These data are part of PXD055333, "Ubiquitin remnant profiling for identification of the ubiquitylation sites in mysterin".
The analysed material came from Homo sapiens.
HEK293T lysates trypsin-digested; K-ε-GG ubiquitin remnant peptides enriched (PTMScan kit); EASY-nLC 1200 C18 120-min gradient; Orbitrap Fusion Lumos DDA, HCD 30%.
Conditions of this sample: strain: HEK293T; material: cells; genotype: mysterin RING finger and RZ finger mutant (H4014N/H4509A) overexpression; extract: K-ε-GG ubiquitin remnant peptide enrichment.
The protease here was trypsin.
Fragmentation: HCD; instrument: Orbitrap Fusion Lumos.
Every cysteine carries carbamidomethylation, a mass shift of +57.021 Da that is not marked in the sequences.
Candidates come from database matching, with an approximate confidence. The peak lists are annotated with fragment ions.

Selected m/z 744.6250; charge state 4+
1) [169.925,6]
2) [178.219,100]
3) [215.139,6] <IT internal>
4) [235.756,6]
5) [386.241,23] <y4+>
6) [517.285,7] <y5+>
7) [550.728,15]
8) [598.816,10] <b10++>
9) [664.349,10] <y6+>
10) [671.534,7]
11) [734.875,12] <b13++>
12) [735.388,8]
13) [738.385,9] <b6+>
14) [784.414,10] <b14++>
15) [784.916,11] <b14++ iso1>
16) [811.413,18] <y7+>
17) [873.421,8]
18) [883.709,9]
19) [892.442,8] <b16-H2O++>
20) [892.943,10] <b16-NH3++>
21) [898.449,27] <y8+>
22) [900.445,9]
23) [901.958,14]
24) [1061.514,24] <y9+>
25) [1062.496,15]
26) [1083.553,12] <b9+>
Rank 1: TEHKLEITMLSQGVSM[Oxidation]LYSFFMPAAK [90%]
Modifications: oxidation on M16
Molecular formula: C134H211N31O39S3
Monoisotopic mass: 2974.4643 Da
Precursor mass error: +2.2 ppm
Backbone bonds with an ion: 11 of 25
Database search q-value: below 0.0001
Protein match: Ubiquitin-like modifier-activating enzyme 1 (UBA1, P22314)
Position in protein: 981-1006
Taxon: Homo sapiens
Neutral mass: 2974.471 Da